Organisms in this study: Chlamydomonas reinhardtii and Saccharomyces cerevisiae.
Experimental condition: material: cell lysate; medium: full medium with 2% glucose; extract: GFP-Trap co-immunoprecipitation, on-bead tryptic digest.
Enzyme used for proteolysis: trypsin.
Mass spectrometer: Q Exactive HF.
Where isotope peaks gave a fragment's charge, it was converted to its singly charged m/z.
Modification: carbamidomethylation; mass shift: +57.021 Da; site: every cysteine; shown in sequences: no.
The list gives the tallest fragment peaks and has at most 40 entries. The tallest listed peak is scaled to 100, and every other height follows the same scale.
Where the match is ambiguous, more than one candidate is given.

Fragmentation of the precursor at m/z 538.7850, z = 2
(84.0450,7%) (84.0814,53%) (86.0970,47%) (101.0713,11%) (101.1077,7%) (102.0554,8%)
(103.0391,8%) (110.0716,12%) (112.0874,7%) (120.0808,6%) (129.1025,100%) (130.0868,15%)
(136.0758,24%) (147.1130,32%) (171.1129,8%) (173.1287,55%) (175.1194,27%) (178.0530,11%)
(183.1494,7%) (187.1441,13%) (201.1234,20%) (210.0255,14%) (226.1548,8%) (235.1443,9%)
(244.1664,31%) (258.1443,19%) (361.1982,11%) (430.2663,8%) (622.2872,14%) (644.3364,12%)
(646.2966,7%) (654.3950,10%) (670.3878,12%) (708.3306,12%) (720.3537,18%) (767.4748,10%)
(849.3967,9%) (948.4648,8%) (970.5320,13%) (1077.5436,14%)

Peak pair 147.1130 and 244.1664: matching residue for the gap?
A residue mass of 97.0528, that of proline (P), matches the observed gap of 97.0534.

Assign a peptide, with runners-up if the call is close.
KVEPESYPK
Confidence in the match: 99%

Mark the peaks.
y1 +K = 147.11, y2 +P = 244.17, y6 = 720.35, y7 +E = 849.40, y8 +V = 948.46, y1-H2O = 129.10, y1-NH3 = 130.09, y2-H2O = 226.15, a1 = 101.11, Imm-E-H2O = 84.05, Imm-K-NH3 = 84.08, Imm-E = 102.06, Imm-Y = 136.08